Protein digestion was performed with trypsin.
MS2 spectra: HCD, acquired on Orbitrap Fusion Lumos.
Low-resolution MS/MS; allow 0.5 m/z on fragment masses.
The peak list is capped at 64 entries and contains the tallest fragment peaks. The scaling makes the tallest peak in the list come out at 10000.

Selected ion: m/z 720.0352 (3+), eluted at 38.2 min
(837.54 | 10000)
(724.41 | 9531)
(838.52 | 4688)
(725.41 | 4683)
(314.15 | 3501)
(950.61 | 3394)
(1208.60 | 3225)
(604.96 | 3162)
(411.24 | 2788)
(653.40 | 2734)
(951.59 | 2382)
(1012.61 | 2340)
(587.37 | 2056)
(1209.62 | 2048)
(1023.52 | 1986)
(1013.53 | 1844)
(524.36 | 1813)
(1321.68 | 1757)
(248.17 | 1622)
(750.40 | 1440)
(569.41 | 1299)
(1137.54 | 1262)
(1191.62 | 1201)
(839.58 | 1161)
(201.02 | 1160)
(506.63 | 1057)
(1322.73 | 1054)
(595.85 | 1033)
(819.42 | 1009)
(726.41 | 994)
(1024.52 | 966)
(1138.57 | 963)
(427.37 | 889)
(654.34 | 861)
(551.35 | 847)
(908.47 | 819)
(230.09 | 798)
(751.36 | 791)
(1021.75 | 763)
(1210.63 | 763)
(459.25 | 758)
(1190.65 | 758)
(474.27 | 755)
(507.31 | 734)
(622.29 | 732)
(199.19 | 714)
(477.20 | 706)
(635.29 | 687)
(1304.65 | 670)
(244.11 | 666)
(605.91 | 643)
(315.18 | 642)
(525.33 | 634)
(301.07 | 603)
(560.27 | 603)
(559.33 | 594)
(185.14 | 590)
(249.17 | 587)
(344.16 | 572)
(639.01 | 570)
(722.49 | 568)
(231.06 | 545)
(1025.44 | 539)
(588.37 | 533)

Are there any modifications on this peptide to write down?
The answer is no.

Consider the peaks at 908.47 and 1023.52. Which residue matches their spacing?
With a residue mass of 115.03, aspartate (D) matches the gap of 115.05.

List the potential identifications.
DKTEIYSADNALIAELYTK (very strong, 99%)

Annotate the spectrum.
837.54 is y7 | 724.41 is y6 | 838.52 is y7 iso1 | 725.41 is y6 iso1 | 950.61 is y8 | 1208.60 is b11 | 604.96 is b11++ | 411.24 is y3 | 653.40 is y5 | 951.59 is y8 iso1 | 587.37 is b5 | 1209.62 is b11 iso1 | 1023.52 is b9 | 524.36 is y4 | 1321.68 is b12 or y12 | 248.17 is y2 | 750.40 is b6 | 569.41 is b10++ or b5-H2O | 1137.54 is b10 | 595.85 is b11-H2O++ | 819.42 is b7-H2O or y7-H2O | 1024.52 is b9 iso1 | 1138.57 is b10 iso1 | 654.34 is y5 iso1 | 908.47 is b8 | 751.36 is b6 iso1 | 1021.75 is y9 | 1190.65 is b11-H2O | 474.27 is b4 | 507.31 is y4-NH3 | 244.11 is b2 | 525.33 is y4 iso1 | 722.49 is a6 | 588.37 is b5 iso1

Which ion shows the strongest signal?
Peak at m/z 837.54, assigned y7: the last 7 residues (IAELYTK), charge 1+.

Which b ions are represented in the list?
b2, b4, b5, b6, b8, b9, b10 and b11.

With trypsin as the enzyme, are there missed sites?
Total missed: 1 (after K2).